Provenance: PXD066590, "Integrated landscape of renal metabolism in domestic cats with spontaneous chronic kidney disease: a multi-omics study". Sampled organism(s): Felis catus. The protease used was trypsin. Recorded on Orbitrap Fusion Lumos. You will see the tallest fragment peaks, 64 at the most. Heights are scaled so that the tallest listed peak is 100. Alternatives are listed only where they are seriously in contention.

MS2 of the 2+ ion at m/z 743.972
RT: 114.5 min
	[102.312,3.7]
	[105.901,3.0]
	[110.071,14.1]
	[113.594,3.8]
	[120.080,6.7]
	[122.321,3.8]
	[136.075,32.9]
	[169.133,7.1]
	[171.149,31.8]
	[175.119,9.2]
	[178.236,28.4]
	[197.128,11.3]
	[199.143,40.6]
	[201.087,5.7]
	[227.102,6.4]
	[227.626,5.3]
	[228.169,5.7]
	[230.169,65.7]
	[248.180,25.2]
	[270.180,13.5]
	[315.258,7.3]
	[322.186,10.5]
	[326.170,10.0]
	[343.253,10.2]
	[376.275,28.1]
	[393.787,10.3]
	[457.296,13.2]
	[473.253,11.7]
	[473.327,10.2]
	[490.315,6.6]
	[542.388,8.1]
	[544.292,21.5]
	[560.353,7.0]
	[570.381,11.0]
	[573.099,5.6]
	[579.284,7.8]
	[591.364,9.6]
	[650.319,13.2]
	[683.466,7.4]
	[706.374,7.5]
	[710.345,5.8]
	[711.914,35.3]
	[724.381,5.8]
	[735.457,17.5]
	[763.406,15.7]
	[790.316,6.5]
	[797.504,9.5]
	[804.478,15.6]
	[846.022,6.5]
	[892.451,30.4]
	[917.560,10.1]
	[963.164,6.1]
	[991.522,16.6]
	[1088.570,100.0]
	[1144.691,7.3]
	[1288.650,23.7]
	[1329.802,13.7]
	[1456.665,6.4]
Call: (tmt)-INIINVTNK(tmt) (firm, 99%)
Modifications: a TMT 6/10/11-plex tag on the N-terminus and a TMT 6/10/11-plex tag on K9
Molecular formula: C61[13C]8H121N15[15N]2O18
Theoretical neutral mass: 1485.9285 Da
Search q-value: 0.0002
Protein's organism: Felis catus
Measured neutral mass: 1485.929 Da
Fragment assignments: 230.169 -> tag ion | 315.258 -> a1 | 343.253 -> b1 | 376.275 -> y1 | 457.296 -> b2 | 490.315 -> y2 | 542.388 -> a3 | 570.381 -> b3 | 591.364 -> y3 | 683.466 -> b4 | 735.457 -> p-NH3++ | 797.504 -> b5 | 804.478 -> y5 | 917.560 -> y6 | 1144.691 -> y8